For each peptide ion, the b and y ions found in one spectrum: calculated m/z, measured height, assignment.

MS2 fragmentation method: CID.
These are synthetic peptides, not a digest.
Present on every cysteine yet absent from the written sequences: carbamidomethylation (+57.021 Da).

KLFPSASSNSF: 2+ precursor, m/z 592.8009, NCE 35
242.186=0.050 b2
253.118=0.070 y2
367.161=0.020 y3
389.255=0.760 b3
454.193=0.050 y4
486.307=0.040 b4
510.261=0.450 b10 2+
541.225=0.180 y5
573.340=0.050 b5
612.262=0.030 y6
644.377=0.270 b6
699.294=0.030 y7
731.409=0.130 b7
796.347=1.000 y8
818.441=0.050 b8
932.484=0.130 b9
943.416=0.100 y9
1019.516=0.180 b10

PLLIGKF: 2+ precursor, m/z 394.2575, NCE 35
166.086=0.190 y1
211.144=0.500 b2
294.181=0.040 y2
311.718=0.050 b6 2+
324.228=0.260 b3
351.203=0.190 y3
437.312=0.100 b4
464.287=0.310 y4
494.334=0.090 b5
577.371=1.000 y5
622.429=0.170 b6
690.455=0.130 y6

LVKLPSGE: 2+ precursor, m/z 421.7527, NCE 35
148.060=0.010 y1
205.082=0.020 y2
213.160=0.270 b2
341.255=0.030 b3
389.167=0.070 y4
454.339=0.040 b4
502.251=0.090 y5
630.346=1.000 y6
638.424=0.020 b6
695.445=0.020 b7
729.414=0.060 y7

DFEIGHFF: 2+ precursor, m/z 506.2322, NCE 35
166.086=0.100 y1
263.103=0.630 b2
313.155=0.090 y2
375.184=0.060 y6 2+
392.145=0.830 b3
423.693=0.090 b7 2+
448.719=0.050 y7 2+
450.214=0.090 y3
562.251=0.020 b5
620.319=0.800 y5
699.310=0.050 b6
749.362=1.000 y6
846.378=0.120 b7

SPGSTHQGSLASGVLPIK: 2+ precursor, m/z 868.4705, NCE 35
329.146=0.020 b4
357.250=0.440 y3
420.186=0.030 b9 2+
430.193=0.030 b5
470.334=0.160 y4
512.246=0.010 b11 2+
521.319=0.020 y11 2+
567.252=0.070 b6
569.402=0.030 y5
584.273=0.050 b13 2+
585.348=0.020 y12 2+
626.424=0.090 y6
633.807=0.050 b14 2+
653.878=0.210 y13 2+
690.349=0.050 b15 2+
695.311=0.220 b7
704.401=0.100 y14 2+
713.456=0.160 y7
738.876=0.100 b16 2+
747.917=0.310 y15 2+
752.332=0.060 b8
776.428=1.000 y16 2+
784.493=0.140 y8
795.418=0.080 b17 2+
824.954=0.120 y17 2+
839.364=0.110 b9
897.577=0.090 y9
952.448=0.080 b10
984.609=0.090 y10
1023.485=0.160 b11
1041.630=0.600 y11
1110.517=0.060 b12
1167.539=0.030 b13
1169.689=0.230 y12
1266.607=0.260 b14
1306.748=0.220 y13
1379.691=0.720 b15
1407.795=0.040 y14
1476.744=0.020 b16
1494.828=0.020 y15
1551.849=0.030 y16
1589.828=0.040 b17

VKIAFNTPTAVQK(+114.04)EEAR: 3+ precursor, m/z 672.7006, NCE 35
228.171=0.180 b2
246.156=0.260 y2
252.624=0.040 y4 2+
341.255=0.230 b3
373.693=0.090 y5 2+
375.199=0.170 y3
387.729=0.020 b7 2+
412.292=0.100 b4
437.723=0.100 y6 2+
486.779=0.050 b9 2+
487.257=0.270 y7 2+
504.241=0.480 y4
522.298=0.130 b10 2+
559.360=0.120 b5
571.832=0.090 b11 2+
573.299=0.050 y9 2+
621.826=0.580 y10 2+
635.861=0.180 b12 2+
729.371=0.240 y12 2+
746.379=0.580 y5
756.930=0.320 b13 2+
774.451=0.140 b7
802.905=0.560 y13 2+
821.452=0.130 b14 2+
838.424=0.610 y14 2+
874.438=0.630 y6
885.973=0.270 b15 2+
894.966=1.000 y15 2+
921.491=0.130 b16 2+
959.013=0.040 y16 2+
972.551=0.070 b9
973.506=0.220 y7
1043.588=0.240 b10
1044.543=0.220 y8
1142.657=0.160 b11
1145.591=0.040 y9
1242.644=0.210 y10
1270.715=0.030 b12
1343.691=0.030 y11

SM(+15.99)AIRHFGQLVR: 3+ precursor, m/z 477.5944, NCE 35
175.119=0.032 y1
235.075=0.065 b2
274.187=0.021 y2
306.112=0.032 b3
356.682=0.032 b6 2+
360.214=0.075 y6 2+
387.271=0.054 y3
419.196=0.011 b4
428.743=0.032 y7 2+
430.216=0.118 b7 2+
458.727=0.108 b8 2+
506.794=0.086 y8 2+
515.330=0.065 y4
522.756=0.054 b9 2+
563.336=0.183 y9 2+
572.352=0.226 y5
575.297=0.021 b5
579.298=0.043 b10 2+
598.854=1.000 y10 2+
628.832=0.032 b11 2+
672.372=0.021 y11 2+
712.356=0.108 b6
719.420=0.075 y6
856.479=0.011 y7

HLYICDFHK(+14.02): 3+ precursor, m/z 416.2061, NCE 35
149.597=0.040 y2 2+
161.128=0.220 y1
223.132=0.940 y3 2+
251.150=0.520 b2
264.152=0.020 b4 2+
280.645=0.220 y4 2+
298.187=0.460 y2
344.168=0.130 b5 2+
360.660=0.550 y5 2+
401.681=0.130 b6 2+
445.256=0.500 y3
475.215=0.060 b7 2+
498.734=0.490 y7 2+
527.298=0.820 b4
543.745=0.450 b8 2+
555.276=0.540 y8 2+
560.283=1.000 y4
687.328=0.060 b5
720.313=0.420 y5
802.355=0.400 b6
833.397=0.060 y6
949.424=0.090 b7

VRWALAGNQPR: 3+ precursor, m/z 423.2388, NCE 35
175.119=0.120 y1
200.619=0.020 y3 2+
221.632=0.010 b3 2+
256.177=0.020 b2
257.640=0.190 y4 2+
272.172=0.600 y2
286.151=0.400 y5 2+
313.692=0.690 b5 2+
321.670=0.850 y6 2+
349.211=1.000 b6 2+
377.722=0.530 b7 2+
400.230=0.280 y3
413.730=0.200 y8 2+
434.743=0.150 b8 2+
442.256=0.080 b3
498.772=0.800 b9 2+
506.770=0.030 y9 2+
513.293=0.350 b4
514.273=0.510 y4
547.299=0.020 b10 2+
571.295=0.990 y5
584.820=0.080 y10 2+
626.377=0.670 b5
642.332=0.530 y6
697.414=0.330 b6
754.436=0.080 b7
755.416=0.050 y7
868.479=0.010 b8